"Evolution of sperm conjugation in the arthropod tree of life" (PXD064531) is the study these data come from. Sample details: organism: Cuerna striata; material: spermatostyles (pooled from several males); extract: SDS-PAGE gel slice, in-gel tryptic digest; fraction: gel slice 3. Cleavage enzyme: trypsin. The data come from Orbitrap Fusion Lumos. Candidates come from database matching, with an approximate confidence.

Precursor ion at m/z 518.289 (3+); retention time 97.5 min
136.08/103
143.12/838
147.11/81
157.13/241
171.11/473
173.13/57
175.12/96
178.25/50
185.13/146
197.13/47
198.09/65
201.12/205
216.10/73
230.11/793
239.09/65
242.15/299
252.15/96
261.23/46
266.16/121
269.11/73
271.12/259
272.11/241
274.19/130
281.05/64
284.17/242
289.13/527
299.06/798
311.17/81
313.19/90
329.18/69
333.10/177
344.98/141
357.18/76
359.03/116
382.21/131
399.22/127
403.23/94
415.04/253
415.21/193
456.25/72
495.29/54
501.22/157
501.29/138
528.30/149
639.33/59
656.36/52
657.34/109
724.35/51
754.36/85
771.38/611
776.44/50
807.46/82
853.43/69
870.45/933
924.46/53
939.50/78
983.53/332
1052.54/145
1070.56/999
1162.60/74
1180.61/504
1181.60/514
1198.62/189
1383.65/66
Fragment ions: 147.11 is y1, 284.17 is y2, 415.21 is y3, 528.30 is y4, 657.34 is y5, 771.38 is y6, 870.45 is y7, 983.53 is y8, 1070.56 is y9, 1198.62 is y10, 656.36 is y11++, 171.11 is b2, 242.15 is b3, 266.16 is y2-H2O, 639.33 is y5-H2O, 754.36 is y6-NH3, 853.43 is y7-NH3, 1180.61 is y10-H2O, 1181.60 is y10-NH3, 143.12 is a2, 157.13 is int. AL-CO, 173.13 is int. SI-CO, 185.13 is int. AL, 198.09 is int. QS-H2O, 201.12 is int. SI, 216.10 is int. QS, 269.11 is int. MH, 311.17 is int. LQS-H2O, 313.19 is int. ALQ, 329.18 is int. LQS, 357.18 is int. NEL, 456.25 is int. IVNE
Call: AVALQSIVNELMHK
How sure: almost certain, 99%
Modified residues: none
Calculated monoisotopic mass: 1551.8443 Da
Share of listed intensity explained: 60%
Bond coverage: 12 of 13
Protein match: Glutathione synthetase (g.11728, A0A1B6GW61)
Precursor neutral mass: 1551.845 Da
Order not fixed by the main ion series: A1-V2